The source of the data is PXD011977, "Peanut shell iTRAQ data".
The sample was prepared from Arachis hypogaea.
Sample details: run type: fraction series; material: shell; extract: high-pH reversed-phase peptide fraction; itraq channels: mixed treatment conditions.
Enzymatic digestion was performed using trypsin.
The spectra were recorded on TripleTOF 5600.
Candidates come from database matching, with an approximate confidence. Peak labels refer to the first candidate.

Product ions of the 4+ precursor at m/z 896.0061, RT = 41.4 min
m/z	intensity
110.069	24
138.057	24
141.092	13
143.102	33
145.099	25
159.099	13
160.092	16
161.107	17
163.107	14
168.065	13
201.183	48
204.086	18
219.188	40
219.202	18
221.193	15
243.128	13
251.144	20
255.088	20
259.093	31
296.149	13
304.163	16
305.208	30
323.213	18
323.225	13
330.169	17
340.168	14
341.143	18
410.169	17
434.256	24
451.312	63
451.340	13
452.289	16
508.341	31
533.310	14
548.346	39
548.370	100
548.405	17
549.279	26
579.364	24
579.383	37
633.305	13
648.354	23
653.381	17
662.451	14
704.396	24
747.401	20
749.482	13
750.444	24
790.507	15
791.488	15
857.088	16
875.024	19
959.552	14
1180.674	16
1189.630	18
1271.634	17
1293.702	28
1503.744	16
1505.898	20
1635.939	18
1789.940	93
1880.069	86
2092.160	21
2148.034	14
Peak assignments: 451.312 (y1); 548.370 (y2); 790.507 (y4); 434.256 (b1); 549.279 (b2); 648.354 (b3); 1635.939 (b9); 875.024 (b10²⁺); 1880.069 (b11); 2092.160 (b13); 1189.630 (b16²⁺); 341.143 (internal PDQ)
Likeliest peptide: [iTRAQ8plex]-EDVVVLK[iTRAQ8plex]DELMPDQSALATQELPK[iTRAQ8plex] - 90%
Mods: an iTRAQ 8-plex tag on the N-terminus, an iTRAQ 8-plex tag on K7 and an iTRAQ 8-plex tag on K24
Chemical formula: C137[13C]21H266N37[15N]3O50S
Share of listed intensity explained: 28%
Backbone bonds with an ion: 11 of 23
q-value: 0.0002
Precursor neutral mass: 3579.995 Da